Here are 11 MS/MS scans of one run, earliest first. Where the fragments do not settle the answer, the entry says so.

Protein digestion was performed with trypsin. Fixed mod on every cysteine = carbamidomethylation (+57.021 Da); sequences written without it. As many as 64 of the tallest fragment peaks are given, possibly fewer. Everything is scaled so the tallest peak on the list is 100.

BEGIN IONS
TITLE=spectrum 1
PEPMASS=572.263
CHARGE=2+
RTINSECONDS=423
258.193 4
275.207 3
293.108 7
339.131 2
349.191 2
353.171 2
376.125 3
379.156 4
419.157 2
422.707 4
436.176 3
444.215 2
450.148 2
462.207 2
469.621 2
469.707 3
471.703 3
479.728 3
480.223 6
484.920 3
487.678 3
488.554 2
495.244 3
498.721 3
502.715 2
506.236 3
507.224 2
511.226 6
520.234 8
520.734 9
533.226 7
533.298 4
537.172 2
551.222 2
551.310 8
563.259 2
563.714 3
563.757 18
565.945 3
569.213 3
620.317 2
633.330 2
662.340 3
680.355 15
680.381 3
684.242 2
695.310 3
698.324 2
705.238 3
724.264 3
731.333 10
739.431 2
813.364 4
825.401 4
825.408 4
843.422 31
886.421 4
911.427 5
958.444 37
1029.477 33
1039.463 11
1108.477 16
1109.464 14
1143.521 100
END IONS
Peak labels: 1143.521 p; 958.444 y7; 1029.477 y8; 843.422 y6; 563.757 p-NH3^2+; 680.355 y5; 551.310 y4; 533.298 y4-H2O; 825.408 y6-H2O; 479.728 y7^2+; 705.238 b6-NH3; 275.207 y2; 662.340 y5-H2O; 506.236 y8-H2O^2+; 563.259 p-H2O^2+
Hits:
1) NADYEEFKK (prob. 95%)
Theoretical neutral mass: 1142.5244 Da

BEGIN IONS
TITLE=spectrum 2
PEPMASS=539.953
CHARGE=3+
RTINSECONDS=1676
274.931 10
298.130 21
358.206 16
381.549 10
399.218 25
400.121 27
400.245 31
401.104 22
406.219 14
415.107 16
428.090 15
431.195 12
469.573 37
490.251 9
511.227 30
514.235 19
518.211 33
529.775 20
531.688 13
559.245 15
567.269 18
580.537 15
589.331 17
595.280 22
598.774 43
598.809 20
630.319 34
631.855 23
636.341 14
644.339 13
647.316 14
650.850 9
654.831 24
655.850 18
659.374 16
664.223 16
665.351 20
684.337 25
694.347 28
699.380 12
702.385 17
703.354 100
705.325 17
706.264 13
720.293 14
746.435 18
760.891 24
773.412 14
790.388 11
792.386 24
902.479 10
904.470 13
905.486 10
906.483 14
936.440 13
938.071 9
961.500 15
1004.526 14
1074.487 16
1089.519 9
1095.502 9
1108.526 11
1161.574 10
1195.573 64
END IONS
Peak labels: 703.354 y12^2+; 1195.573 y10; 694.347 y12-H2O^2+; 654.831 y11^2+; 665.351 b11^2+; 567.269 y5; 961.500 y8-H2O; 1108.526 y9; 490.251 y8^2+
Hits:
1) VIPISEKFHDYAAK (prob. 95%)
Theoretical neutral mass: 1616.8562 Da

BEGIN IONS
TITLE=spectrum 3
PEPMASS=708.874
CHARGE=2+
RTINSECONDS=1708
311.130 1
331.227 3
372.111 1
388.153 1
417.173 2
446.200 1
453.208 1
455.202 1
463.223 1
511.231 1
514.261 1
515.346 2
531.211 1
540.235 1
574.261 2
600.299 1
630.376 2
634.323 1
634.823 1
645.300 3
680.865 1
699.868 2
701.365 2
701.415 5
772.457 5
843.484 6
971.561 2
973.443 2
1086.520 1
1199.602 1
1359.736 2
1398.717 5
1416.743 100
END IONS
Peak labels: -
Hits: no confident match

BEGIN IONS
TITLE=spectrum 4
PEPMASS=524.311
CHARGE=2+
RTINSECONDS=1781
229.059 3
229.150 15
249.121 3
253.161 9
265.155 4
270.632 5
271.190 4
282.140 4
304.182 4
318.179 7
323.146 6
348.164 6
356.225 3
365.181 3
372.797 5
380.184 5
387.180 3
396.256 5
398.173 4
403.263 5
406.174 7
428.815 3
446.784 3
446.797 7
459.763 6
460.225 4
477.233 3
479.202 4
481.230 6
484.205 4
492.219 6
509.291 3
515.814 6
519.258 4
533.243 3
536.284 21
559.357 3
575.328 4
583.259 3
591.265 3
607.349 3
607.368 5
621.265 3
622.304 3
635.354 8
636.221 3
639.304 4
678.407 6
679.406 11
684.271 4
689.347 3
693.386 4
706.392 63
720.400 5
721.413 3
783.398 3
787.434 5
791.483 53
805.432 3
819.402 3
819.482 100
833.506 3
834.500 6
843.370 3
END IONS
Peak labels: -
Hits: unidentified

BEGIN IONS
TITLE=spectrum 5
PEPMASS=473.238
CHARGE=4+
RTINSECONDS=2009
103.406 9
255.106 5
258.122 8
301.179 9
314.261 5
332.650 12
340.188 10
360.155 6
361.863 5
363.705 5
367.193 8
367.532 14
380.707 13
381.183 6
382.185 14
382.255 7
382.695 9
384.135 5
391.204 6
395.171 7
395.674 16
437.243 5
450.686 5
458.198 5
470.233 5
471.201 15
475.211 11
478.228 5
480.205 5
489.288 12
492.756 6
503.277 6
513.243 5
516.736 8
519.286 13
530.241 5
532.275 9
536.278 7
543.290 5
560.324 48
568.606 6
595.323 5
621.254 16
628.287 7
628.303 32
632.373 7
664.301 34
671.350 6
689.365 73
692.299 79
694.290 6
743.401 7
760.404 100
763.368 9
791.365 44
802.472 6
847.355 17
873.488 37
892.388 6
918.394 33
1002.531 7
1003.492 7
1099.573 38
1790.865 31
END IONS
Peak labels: -
Hits: no peptide assigned

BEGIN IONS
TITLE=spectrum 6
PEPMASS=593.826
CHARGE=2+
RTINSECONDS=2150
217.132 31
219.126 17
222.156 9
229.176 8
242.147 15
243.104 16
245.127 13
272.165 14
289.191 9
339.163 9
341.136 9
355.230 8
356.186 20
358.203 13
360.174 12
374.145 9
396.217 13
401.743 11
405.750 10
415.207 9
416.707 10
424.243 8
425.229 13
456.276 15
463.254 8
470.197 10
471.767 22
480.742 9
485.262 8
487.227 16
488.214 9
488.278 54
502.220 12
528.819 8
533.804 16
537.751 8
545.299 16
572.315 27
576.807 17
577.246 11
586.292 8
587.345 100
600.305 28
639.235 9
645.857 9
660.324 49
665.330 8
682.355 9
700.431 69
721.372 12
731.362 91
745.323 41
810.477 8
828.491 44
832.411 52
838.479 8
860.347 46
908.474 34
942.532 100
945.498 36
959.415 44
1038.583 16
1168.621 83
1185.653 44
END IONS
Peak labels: 731.362 y6; 832.411 y7; 660.324 y5; 945.498 y8; 545.299 y4; 456.276 b5; 242.147 b3; 416.707 y7^2+; 355.230 b4
Hits:
1) AGLLTADELQR (prob. 75%)

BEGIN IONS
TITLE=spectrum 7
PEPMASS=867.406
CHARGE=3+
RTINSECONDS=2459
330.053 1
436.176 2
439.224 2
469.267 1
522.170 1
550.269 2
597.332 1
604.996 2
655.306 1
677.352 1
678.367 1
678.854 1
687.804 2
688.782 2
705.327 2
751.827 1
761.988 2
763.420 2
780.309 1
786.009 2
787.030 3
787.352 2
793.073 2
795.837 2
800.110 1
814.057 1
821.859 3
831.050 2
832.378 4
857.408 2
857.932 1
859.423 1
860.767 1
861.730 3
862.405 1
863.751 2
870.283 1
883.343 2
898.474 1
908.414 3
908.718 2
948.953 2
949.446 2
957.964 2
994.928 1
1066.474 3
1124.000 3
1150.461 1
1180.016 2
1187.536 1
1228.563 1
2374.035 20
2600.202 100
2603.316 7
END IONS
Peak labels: -
Hits: none found

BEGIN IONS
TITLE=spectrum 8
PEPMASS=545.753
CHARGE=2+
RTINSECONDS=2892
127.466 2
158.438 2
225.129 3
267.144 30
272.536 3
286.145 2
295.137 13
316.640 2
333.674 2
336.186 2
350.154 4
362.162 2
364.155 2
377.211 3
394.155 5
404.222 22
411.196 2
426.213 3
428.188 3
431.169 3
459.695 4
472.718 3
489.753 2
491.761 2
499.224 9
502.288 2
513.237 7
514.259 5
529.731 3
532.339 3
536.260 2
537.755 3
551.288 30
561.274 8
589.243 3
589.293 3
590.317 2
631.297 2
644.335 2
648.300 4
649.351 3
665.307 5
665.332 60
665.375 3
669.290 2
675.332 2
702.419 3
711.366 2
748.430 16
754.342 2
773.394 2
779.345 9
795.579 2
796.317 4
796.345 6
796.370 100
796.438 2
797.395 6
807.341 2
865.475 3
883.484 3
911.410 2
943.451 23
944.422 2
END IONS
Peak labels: 796.370 y6; 665.332 y5; 551.288 y4; 267.144 y4-H2O^2+; 404.222 y3; 779.345 y6-NH3; 648.300 y5-NH3
Hits:
1) FFMNFTQR (prob. 95%)
Theoretical neutral mass: 1089.5066 Da

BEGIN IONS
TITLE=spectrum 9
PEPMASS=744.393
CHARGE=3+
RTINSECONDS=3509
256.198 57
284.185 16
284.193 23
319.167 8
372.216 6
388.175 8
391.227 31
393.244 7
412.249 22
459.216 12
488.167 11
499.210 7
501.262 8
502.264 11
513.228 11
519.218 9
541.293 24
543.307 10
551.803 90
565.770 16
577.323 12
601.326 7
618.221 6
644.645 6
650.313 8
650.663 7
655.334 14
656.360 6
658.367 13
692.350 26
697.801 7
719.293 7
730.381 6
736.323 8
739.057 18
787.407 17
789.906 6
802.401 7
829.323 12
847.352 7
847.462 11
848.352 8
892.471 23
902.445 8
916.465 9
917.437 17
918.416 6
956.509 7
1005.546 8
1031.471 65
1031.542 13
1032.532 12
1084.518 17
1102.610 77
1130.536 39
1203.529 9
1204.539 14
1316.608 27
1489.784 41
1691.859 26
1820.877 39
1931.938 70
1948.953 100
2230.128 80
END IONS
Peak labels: -
Hits: no peptide assigned

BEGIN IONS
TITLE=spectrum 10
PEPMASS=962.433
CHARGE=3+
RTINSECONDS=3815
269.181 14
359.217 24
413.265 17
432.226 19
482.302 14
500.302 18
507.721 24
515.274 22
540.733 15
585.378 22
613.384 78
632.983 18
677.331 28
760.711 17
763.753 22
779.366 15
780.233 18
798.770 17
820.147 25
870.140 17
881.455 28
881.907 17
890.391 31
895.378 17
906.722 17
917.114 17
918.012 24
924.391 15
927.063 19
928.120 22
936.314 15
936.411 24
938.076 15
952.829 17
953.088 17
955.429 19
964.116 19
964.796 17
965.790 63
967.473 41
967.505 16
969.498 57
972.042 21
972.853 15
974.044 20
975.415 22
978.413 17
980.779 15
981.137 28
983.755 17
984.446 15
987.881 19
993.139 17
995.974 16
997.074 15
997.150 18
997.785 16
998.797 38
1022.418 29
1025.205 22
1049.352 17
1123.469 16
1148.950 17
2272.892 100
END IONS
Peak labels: 2272.892 y19; 613.384 b6; 1022.418 y8; 987.881 y16^2+; 500.302 b5; 1123.469 y9; 482.302 b5-H2O
Hits:
1) SLVSLLPSNNEDTDNYTECTDDLNR (prob. 60%)

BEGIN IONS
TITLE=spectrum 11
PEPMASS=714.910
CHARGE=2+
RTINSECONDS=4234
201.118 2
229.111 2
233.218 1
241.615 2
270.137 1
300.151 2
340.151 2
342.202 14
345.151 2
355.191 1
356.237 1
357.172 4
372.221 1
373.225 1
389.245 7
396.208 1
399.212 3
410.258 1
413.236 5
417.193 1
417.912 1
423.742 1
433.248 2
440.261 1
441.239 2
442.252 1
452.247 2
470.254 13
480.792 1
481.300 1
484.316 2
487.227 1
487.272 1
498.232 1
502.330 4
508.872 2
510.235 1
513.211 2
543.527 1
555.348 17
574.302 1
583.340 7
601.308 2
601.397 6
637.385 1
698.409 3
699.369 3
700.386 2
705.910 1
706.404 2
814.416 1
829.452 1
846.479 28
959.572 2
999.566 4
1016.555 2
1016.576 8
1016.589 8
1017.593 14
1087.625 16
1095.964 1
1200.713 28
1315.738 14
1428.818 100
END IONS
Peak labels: -
Hits: unidentified